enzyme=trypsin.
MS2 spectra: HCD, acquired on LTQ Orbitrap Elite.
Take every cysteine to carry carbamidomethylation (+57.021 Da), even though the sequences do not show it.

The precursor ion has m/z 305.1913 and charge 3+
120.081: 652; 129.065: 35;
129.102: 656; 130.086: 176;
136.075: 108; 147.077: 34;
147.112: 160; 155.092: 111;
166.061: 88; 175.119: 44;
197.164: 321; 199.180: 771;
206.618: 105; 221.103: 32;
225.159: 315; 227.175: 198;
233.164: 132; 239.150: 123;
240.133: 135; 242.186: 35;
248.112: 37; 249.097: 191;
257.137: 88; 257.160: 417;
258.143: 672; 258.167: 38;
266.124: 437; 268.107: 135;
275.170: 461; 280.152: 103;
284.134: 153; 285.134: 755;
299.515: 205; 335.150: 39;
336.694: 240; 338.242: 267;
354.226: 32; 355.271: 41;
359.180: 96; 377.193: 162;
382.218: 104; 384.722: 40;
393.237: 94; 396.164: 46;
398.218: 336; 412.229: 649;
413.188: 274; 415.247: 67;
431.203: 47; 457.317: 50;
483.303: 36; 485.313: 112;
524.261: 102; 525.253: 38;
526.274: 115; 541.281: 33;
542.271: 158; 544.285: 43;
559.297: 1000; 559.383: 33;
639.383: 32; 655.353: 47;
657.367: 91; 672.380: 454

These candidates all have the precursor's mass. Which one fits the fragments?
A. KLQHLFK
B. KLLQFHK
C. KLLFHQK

Option C: KLLFHQK.

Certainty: 99%
Matched peaks: 559.297: y_4+; 199.180: int. LL-CO; 285.134: int. FH; 258.143: y_2-NH3+; 129.102: y_1-H2O+; 120.081: imm F; 412.229: y_3+; 275.170: y_2+; 672.380: y_5+; 266.124: int. HQ; 257.160: y_2-H2O+; 398.218: int. LFH; 225.159: b_2-NH3+; 338.242: b_3-NH3+; 336.694: y_5++; 299.515: p-NH3+++; 227.175: int. LL; 130.086: y_1-NH3+; 147.112: y_1+; 542.271: y_4-NH3+; 526.274: int. LFHQ; 485.313: b_4-NH3+; 206.618: y_3++; 280.152: y_4++; 393.237: y_6++; 257.137: int. FH-CO; 655.353: y_5-NH3+; 355.271: b_3+; 384.722: y_6-NH3++; 242.186: b_2+